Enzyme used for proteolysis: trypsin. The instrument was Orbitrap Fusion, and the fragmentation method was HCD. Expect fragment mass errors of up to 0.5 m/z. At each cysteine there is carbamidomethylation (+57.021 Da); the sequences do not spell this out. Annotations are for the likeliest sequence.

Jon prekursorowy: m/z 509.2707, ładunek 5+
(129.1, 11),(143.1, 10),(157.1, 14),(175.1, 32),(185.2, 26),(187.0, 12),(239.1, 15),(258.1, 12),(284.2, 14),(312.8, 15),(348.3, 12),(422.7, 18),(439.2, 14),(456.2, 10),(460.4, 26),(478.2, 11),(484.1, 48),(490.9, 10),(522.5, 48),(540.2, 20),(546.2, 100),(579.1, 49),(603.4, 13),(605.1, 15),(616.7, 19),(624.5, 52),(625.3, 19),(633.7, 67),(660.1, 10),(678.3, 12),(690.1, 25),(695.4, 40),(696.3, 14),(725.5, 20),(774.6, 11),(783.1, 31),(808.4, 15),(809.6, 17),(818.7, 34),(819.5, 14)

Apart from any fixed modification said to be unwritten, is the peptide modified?
None.

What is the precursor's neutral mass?
2541.317 Da, calculated as (m/z − 1.00728) × 5.

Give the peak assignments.
175.1 = y(1); 239.1 = b(2); 284.2 = b(5)(2+); 312.8 = b(6)(2+); 348.3 = b(7)(2+); 439.2 = b(4); 460.4 = y(11)(3+); 484.1 = y(12)(3+); 522.5 = y(13)(3+); 546.2 = y(14)(3+); 579.1 = y(15)(3+); 605.1 = y(9)(2+); 616.7 = y(16)(3+); 633.7 = y(10)(2+); 678.3 = b(7)-17; 690.1 = y(11)(2+); 695.4 = b(7); 696.3 = b(7)+i; 725.5 = y(12)(2+); 783.1 = y(13)(2+); 808.4 = b(8); 809.6 = y(14)-18(2+); 818.7 = y(14)(2+)

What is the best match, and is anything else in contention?
- HTAEQGALVADALGHNVREEIRR	confident, 99%

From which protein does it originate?
2-oxoglutarate dehydrogenase E1 component (HKX05_14810, A0A7Y7UR48, Sphingomonas sanguinis), residues 957 to 979; the same sequence is also encoded elsewhere (other genes: 3).